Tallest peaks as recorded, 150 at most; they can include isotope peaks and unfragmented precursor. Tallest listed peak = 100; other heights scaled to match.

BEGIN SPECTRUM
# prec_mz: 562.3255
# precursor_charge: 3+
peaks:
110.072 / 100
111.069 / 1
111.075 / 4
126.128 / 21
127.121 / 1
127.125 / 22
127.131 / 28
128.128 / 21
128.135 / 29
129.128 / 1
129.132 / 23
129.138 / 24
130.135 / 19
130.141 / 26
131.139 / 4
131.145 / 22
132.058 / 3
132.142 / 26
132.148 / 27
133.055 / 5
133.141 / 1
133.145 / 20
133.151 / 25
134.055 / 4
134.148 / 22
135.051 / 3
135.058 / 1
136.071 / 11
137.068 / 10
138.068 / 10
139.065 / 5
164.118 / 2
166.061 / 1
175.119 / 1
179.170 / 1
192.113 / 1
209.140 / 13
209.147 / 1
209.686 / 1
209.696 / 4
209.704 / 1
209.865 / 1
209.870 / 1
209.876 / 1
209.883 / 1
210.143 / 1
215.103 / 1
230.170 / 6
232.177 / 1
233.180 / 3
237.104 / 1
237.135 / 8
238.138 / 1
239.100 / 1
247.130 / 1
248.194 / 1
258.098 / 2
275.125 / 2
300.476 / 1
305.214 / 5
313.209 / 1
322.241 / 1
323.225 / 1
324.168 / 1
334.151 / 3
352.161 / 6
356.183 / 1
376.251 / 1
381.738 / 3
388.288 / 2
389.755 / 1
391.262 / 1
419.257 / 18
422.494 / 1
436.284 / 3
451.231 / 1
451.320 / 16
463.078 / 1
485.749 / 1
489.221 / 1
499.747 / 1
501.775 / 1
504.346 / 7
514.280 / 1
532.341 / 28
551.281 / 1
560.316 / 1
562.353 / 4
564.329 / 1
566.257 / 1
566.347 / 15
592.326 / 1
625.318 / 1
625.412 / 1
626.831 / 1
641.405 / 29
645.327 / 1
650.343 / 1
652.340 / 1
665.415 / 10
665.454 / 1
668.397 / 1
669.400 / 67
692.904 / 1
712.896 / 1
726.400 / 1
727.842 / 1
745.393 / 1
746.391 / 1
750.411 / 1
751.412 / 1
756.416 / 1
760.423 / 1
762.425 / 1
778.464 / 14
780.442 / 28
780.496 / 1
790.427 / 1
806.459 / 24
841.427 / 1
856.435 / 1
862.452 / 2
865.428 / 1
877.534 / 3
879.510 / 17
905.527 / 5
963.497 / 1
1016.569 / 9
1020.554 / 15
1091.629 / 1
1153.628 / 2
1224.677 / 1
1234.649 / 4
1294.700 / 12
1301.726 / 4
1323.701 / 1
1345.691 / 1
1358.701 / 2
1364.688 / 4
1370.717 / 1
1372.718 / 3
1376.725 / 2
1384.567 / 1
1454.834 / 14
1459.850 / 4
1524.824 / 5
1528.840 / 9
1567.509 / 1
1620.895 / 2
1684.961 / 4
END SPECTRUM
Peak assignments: 110.072 -> immonium H, 669.400 -> b3, 641.405 -> a3, 128.135 -> reporter ion, 532.341 -> b2, 127.131 -> reporter ion, 780.442 -> y4, 132.148 -> reporter ion, 130.141 -> reporter ion, 132.142 -> reporter ion, 133.151 -> reporter ion, 129.138 -> reporter ion, 806.459 -> b4, 129.132 -> reporter ion, 127.125 -> reporter ion, 131.145 -> reporter ion, 134.148 -> reporter ion, 126.128 -> reporter ion, 128.128 -> reporter ion, 133.145 -> reporter ion, 130.135 -> reporter ion, 419.257 -> b1, 879.510 -> y5, 451.320 -> y1, 1020.554 -> b6, 566.347 -> y2, 778.464 -> a4, 209.140 -> int(HV-CO), 665.415 -> y3, 1016.569 -> y6, 237.135 -> int(HV), 504.346 -> a2, 352.161 -> int(HVD), 905.527 -> b5, 305.214 -> tag ion, 1684.961 -> prec, 111.075 -> immonium H M+1, 131.139 -> reporter ion, 1234.649 -> b8, 877.534 -> a5, 1153.628 -> y7, 275.125 -> int(HH), 247.130 -> int(HH-CO), 391.262 -> a1, 762.425 -> y4-H2O, 215.103 -> int(VD), 127.121 -> reporter ion, 133.141 -> reporter ion, 501.775 -> b6-H2O²⁺, 560.316 -> b7²⁺, 489.221 -> int(HHVD), 238.138 -> int(HV) M+1, 451.231 -> int(HVDV), 129.128 -> reporter ion
Candidates:
1) [TMTpro]-NLHHVDVDK[TMTpro] (99%)
Mods: a TMTpro tag on the N-terminus and a TMTpro tag on K9 | Formula: C62[13C]14H123N17[15N]4O21 | Theoretical neutral mass: 1683.9553 Da | Precursor mass error: -0.4 ppm | Matched intensity: 81% | Backbone bonds with an ion: 8 of 8 | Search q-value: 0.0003 | Protein: Titin (TTN, A0A9F5I8Y1) | Taxon: Python bivittatus | Measured neutral mass: 1683.955 Da | Order not fixed by the main ion series: none

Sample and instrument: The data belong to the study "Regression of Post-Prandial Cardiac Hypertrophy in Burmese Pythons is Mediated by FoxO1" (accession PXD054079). Sample source (organism): Python bivittatus. Sample details: material: heart ventricle tissue; mixed: pooled feeding timepoints (TMT multiplex). Digest: trypsin. Measurements were performed with Q Exactive HF-X as the instrument. Note that fragments of known charge are reported as if singly charged.